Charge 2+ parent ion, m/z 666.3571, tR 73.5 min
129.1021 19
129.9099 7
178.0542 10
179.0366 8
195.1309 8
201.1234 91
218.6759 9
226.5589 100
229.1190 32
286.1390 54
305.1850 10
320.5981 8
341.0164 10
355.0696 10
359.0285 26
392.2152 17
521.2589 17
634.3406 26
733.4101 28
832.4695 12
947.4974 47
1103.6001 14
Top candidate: DLGVDVVIESTGK
ID confidence: near certain
Modifications: none
Elemental formula: C57H98N14O22
Monoisotopic mass: 1330.6980 Da
Mass error: +1.2 ppm
Share of listed intensity explained: 65%
Bond coverage: 9 of 12
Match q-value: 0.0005
From protein: Glyceraldehyde-3-phosphate dehydrogenase (SAMN02745226_01588, A0A1M7T5U4)
Taxon: Fervidobacterium gondwanense
Measured neutral mass: 1330.700 Da
Order not shown by the fragments: D1-L2, T11-K13
Ion assignments:
129.10  y(1)-H2O
201.12  a(2)
229.12  b(2)
286.14  b(3)
305.19  y(3)
392.22  y(4)
521.26  y(5)
634.34  y(6)
733.41  y(7)
832.47  y(8)
947.50  y(9)
1103.60  y(11)

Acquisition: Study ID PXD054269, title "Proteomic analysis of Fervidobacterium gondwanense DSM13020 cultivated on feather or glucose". Taxon: Fervidobacterium gondwanense DSM 13020. Sample details: strain: DSM 13020; genome: CP126501. Proteolysis: trypsin. MS/MS acquired on Orbitrap Exploris 480.